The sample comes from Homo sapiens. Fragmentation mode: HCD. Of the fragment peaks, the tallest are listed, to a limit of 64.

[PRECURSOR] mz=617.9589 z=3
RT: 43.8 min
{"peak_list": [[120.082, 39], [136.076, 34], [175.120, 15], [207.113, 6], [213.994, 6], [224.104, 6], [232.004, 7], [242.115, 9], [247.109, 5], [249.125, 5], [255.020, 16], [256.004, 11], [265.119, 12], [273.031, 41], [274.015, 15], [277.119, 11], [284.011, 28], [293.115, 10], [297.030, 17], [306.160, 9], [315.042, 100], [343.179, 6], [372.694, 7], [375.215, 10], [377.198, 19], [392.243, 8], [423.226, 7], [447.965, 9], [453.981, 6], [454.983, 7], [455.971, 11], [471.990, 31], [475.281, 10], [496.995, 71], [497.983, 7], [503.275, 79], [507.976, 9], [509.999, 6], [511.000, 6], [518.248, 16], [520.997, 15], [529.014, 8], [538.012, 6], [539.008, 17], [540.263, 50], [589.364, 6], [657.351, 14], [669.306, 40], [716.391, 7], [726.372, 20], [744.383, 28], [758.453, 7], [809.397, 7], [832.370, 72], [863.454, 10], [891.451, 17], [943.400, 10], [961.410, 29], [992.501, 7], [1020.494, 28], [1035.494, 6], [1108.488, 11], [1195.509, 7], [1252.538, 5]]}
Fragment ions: immonium F = 120.082, immonium Y = 136.076, y1 = 175.120, int(PGS-H2O) = 224.104, int(PGS) = 242.115, int(FE-CO) = 249.125, int(EY-CO) = 265.119, int(FE) = 277.119, int(EY) = 293.115, y2 = 306.160, b7++ = 372.694, b3 = 375.215, y3 = 377.198, a4 = 475.281, b4 = 503.275, y4 = 540.263, b6 = 657.351, y5 = 669.306, a7 = 716.391, b7-H2O = 726.372, b7 = 744.383, y6 = 832.370, a8 = 863.454, b8 = 891.451, y7-H2O = 943.400, y7 = 961.410, a9 = 992.501, b9 = 1020.494, y8 = 1108.488, y9 = 1195.509, y10 = 1252.538
First choice: RFAQPGSFEYEYAMR
Confidence: near certain
Could also be: none
Formula: C84H118N22O24S; Monoisotopic mass: 1850.8410 Da; Taxon: Homo sapiens